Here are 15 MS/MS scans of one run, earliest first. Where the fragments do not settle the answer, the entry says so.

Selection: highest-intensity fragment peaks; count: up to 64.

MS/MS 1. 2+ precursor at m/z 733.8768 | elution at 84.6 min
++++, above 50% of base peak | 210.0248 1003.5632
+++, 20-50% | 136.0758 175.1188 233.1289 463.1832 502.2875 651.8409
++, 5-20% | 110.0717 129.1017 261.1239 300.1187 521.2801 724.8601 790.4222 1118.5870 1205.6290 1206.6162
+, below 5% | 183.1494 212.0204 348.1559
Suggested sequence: YPSDPNVNYIKR at M+1, 90%
Monoisotopic mass: 1464.7361 Da
Explained intensity: 77%
Bond coverage: 5 of 11
Measured neutral mass: 1465.739 Da (M+1 peak)
Peak identities: 136.08 [imm. Y] | 175.12 [y_1] | 233.13 [a_2] | 261.12 [b_2] | 300.12 [PSD internal] | 348.16 [b_3] | 463.18 [b_4] | 502.29 [y_8^2+] | 651.84 [y_11^2+] | 724.86 [parent-NH3^2+] | 1003.56 [y_8] | 1118.59 [y_9] | 1205.63 [y_10]

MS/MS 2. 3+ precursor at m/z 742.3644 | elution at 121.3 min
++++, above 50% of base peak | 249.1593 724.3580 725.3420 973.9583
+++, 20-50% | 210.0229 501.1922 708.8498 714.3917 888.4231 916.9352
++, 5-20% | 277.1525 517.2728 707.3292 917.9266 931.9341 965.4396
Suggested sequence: LYNGPFDGHHDRPVTPWSK at M+2, 90%
Monoisotopic mass: 2222.0657 Da
Explained intensity: 49%
Bond coverage: 5 of 18
Measured neutral mass: 2224.071 Da (M+2 peak)
Peak identities: 249.16 [a_2] | 277.15 [b_2] | 517.27 [y_4] | 708.85 [y_12^2+] | 888.42 [y_15^2+] | 916.94 [y_16^2+] | 965.44 [y_17-NH3^2+] | 973.96 [y_17^2+]

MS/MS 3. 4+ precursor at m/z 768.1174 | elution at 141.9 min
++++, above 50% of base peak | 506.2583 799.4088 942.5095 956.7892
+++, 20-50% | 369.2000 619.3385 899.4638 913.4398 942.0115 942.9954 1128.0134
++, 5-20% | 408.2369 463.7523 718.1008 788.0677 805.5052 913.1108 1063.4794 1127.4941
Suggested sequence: SIMDMEHGEQ[+0.9840]ISIPGRDIDEPVLHHGR, 40%
Measured neutral mass: 3068.440 Da
Peak identities: 369.20 [y_3] | 408.24 [y_7^2+] | 463.75 [y_8-H2O^2+] | 506.26 [y_4] | 619.34 [y_5] | 799.41 [y_14^2+] | 899.46 [y_16^2+] | 913.44 [y_24^3+] | 1063.48 [b_19^2+] | 1128.01 [b_20^2+]

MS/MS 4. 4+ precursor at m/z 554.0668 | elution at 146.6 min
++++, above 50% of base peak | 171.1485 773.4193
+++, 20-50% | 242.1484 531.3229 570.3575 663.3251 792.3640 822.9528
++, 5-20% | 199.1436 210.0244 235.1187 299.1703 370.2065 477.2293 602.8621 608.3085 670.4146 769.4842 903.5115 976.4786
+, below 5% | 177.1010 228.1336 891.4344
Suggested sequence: VVAGLQVPEDERHLVPAALAK at M+1, 90%
Monoisotopic mass: 2211.2376 Da
Explained intensity: 59%
Bond coverage: 5 of 20
Measured neutral mass: 2212.238 Da (M+1 peak)
Peak identities: 171.15 [a_2] | 199.14 [b_2] | 228.13 [QV internal] | 242.15 [LQ internal] | 299.17 [GLQ internal] | 370.21 [AGLQ internal] | 570.36 [y_6] | 602.86 [y_11^2+] | 773.42 [y_14^2+] | 822.95 [y_15^2+]

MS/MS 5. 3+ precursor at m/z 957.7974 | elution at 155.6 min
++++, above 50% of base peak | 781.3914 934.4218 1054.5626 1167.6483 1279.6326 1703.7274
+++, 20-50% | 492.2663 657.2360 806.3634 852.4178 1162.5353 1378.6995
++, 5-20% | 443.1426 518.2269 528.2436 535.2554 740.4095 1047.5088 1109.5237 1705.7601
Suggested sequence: RQNLDISVGALPDDDVDIGAGTEGSAER at M+1, 90%
Monoisotopic mass: 2869.3690 Da
Explained intensity: 58%
Bond coverage: 8 of 27
Measured neutral mass: 2870.370 Da (M+1 peak)
Peak identities: 443.14 [PDDD internal] | 492.27 [b_9^2+] | 657.24 [PDDDVD internal] | 740.41 [b_6] | 806.36 [y_8] | 934.42 [y_10] | 1047.51 [y_11] | 1054.56 [b_10] | 1162.54 [y_12] | 1167.65 [b_11] | 1703.73 [y_17]

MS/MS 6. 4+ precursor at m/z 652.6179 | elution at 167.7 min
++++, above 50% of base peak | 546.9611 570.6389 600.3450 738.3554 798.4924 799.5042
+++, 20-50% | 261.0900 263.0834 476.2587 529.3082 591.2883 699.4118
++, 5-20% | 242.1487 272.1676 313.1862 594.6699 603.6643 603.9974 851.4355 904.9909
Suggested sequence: SALLHRLEQIAPGHDAVVVAGSLPR at M+1, 90%
Monoisotopic mass: 2605.4453 Da
Explained intensity: 50%
Bond coverage: 7 of 24
Measured neutral mass: 2606.442 Da (M+1 peak)
Peak identities: 242.15 [QI internal] | 272.17 [y_2] | 313.19 [QIA internal] | 529.31 [y_5] | 546.96 [b_15^3+] | 570.64 [b_16^3+] | 600.35 [y_6] | 603.66 [b_17^3+] | 604.00 [b_17^3+ M+1] | 699.41 [y_7] | 904.99 [b_17^2+]

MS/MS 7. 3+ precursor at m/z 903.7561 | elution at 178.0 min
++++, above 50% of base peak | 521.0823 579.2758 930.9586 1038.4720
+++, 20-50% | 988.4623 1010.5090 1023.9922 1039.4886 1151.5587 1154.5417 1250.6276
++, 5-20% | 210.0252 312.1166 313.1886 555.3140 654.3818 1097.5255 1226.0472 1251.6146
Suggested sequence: EEAANFADPADRASQEEEFALELR at M+1, 60%
Measured neutral mass: 2708.246 Da (M+1 peak)
Peak identities: 312.12 [b_3-H2O] | 930.96 [y_16^2+] | 988.46 [y_17^2+] | 1023.99 [y_18^2+] | 1097.53 [y_19^2+] | 1154.54 [y_20^2+]

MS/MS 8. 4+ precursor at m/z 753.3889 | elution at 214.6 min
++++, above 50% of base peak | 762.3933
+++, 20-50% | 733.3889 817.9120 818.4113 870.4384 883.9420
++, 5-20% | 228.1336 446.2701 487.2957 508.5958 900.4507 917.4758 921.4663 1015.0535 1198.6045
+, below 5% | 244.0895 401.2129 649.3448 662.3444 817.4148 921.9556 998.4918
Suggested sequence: ISNLQDFVLNVDQPEVSLQHATDSALR at M+1, 90%
Monoisotopic mass: 3008.5203 Da
Explained intensity: 90%
Bond coverage: 11 of 26
Measured neutral mass: 3009.526 Da (M+1 peak)
Peak identities: 228.13 [NL internal] | 446.27 [y_4] | 508.60 [y_14^3+] | 649.34 [y_12^2+] | 662.34 [y_6] | 733.39 [y_7] | 762.39 [y_14^2+] | 817.41 [y_15-H2O^2+] | 817.91 [y_15-NH3^2+] | 818.41 [b_7] | 870.44 [y_8] | 883.94 [y_16^2+] | 900.45 [b_8-NH3] | 917.48 [b_8] | 998.49 [y_9] | 1198.60 [y_11]

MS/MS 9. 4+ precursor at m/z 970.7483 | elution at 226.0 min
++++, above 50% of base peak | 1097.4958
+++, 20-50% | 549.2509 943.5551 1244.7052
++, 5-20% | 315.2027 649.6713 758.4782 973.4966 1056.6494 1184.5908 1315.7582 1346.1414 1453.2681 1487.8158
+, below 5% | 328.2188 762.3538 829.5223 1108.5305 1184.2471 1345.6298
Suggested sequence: TLIEQC[+57.0215]DIPVFHDDQHGTAIVTAAGMINALEIAGKK at M+3, 85%
Monoisotopic mass: 3875.9550 Da
Explained intensity: 48%
Bond coverage: 9 of 35
Measured neutral mass: 3878.964 Da (M+3 peak)
Peak identities: 315.20 [y_3-NH3] | 328.22 [b_3] | 758.48 [y_7] | 829.52 [y_8] | 943.56 [y_9] | 1056.65 [y_10] | 1244.71 [y_12] | 1315.76 [y_13] | 1345.63 [b_25^2+] | 1346.14 [b_25^2+ M+1] | 1487.82 [y_15]

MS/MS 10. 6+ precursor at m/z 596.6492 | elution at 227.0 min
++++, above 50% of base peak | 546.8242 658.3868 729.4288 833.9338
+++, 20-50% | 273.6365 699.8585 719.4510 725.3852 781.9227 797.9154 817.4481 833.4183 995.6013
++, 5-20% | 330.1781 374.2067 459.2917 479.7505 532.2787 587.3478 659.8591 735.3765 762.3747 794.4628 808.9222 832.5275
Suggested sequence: PVPHDLLADLHVTADAFQALMDKDQGLHKLHK at M+1, 85%
Monoisotopic mass: 3572.8562 Da
Explained intensity: 39%
Bond coverage: 10 of 31
Measured neutral mass: 3573.852 Da (M+1 peak)
Peak identities: 273.64 [b_5^2+] | 330.18 [b_6^2+] | 479.75 [b_9^2+] | 532.28 [b_15^3+] | 659.86 [y_11^2+] | 725.39 [y_12^2+] | 781.92 [y_13^2+] | 797.92 [b_15^2+] | 808.92 [y_14-NH3^2+] | 817.45 [y_14^2+] | 832.53 [y_7] | 833.42 [b_16^2+]

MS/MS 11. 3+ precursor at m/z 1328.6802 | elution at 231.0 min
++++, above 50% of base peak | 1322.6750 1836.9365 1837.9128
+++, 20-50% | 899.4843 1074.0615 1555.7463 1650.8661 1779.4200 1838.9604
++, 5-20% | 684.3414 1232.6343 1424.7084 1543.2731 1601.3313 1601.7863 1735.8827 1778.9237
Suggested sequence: FAAHSAVVDLQHVLN[+0.9840]LSESKPLAMSFYQPLTQVGER, 35%; alternatively FAAHSAVVDLQ[+0.9840]HVLNLSESKPLAMSFYQPLTQVGER, 15%
Measured neutral mass: 3983.019 Da
Peak identities (first sequence): 684.34 [b_7] | 899.48 [y_8] | 1322.68 [parent-H2O^3+] | 1424.71 [y_12] | 1543.27 [b_28^2+] | 1555.75 [y_13] | 1601.33 [y_28^2+] | 1650.87 [y_29^2+] | 1735.88 [y_31^2+] | 1779.42 [y_32^2+] | 1836.94 [y_16] | 1838.96 [y_33-H2O^2+]

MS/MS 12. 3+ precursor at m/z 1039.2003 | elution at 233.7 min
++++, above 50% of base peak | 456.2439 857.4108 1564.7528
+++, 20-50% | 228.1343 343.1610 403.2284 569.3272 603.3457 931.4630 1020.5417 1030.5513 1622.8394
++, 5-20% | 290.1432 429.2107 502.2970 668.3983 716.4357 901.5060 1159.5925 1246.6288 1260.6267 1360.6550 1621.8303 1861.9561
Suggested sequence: NLDLIVANDVANPSIGFNSEENALTVIDR at M+2, 95%
Monoisotopic mass: 3112.5677 Da
Explained intensity: 72%
Bond coverage: 17 of 28
Measured neutral mass: 3114.579 Da (M+2 peak)
Peak identities: 228.13 [b_2] | 290.14 [y_2] | 343.16 [b_3] | 403.23 [y_3] | 456.24 [b_4] | 502.30 [y_4] | 569.33 [b_5] | 603.35 [y_5] | 668.40 [b_6] | 716.44 [y_6] | 901.51 [y_8] | 931.46 [y_17^2+] | 1030.55 [y_9] | 1159.59 [y_10] | 1246.63 [y_11] | 1360.66 [y_12] | 1564.75 [y_14]

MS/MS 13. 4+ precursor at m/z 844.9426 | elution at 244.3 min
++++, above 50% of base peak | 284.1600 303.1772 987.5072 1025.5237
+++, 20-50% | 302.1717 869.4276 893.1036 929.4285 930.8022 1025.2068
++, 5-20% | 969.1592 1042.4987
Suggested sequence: STLLGLLAGLDRPSAGSVMLAGHDLGPLDEDQR at M+2, 90%
Monoisotopic mass: 3373.7300 Da
Explained intensity: 84%
Bond coverage: 8 of 32
Measured neutral mass: 3375.741 Da (M+2 peak)
Peak identities: 284.16 [b_3-H2O] | 302.17 [b_3] | 303.18 [y_2] | 869.43 [y_25^3+] | 893.10 [y_26^3+] | 929.43 [y_8] | 930.80 [y_27^3+] | 987.51 [y_29^3+] | 1025.21 [y_30^3+] | 1042.50 [y_9]

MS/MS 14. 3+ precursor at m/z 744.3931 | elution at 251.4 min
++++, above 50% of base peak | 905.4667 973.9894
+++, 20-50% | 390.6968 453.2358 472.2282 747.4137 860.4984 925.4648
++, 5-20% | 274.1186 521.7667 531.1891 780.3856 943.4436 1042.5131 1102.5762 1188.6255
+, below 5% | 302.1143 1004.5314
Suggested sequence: LGIPPMFGLHYVPGLMNAFR at M+1, 60%
Measured neutral mass: 2230.157 Da (M+1 peak)
Peak identities: 453.24 [y_8^2+] | 905.47 [y_8] | 925.46 [y_16^2+] | 973.99 [y_17^2+] | 1004.53 [y_9]

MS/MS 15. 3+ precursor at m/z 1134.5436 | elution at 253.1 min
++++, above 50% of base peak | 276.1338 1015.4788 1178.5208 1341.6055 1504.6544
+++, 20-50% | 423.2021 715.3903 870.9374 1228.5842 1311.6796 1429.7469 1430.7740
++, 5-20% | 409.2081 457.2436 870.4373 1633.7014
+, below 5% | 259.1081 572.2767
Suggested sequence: FQFAGGDYKLTPDLTLQYYYSNLEDFYK at M+2, 80%; alternatively FQFAGGDYKLTPDLTLQ[+0.9840]YYYSNLEDFYK at M+1, 5%
Measured neutral mass: 3400.609 Da (M+2 peak)
Peak identities (first sequence): 259.11 [b_2-NH3] | 276.13 [b_2] | 423.20 [b_3] | 457.24 [y_3] | 572.28 [y_4] | 1015.48 [y_8] | 1178.52 [y_9] | 1228.58 [b_11] | 1341.61 [y_10] | 1504.65 [y_11]

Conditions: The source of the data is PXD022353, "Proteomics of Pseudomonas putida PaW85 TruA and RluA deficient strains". Organism(s): Pseudomonas putida KT2440. Sample details: strain: PaW85 (KT2440 isogenic); material: whole cells; genotype: wild type; medium: M9 glucose + casamino acids; time: mid-log phase. For digestion, trypsin was used. Spectra were acquired on LTQ Orbitrap XL.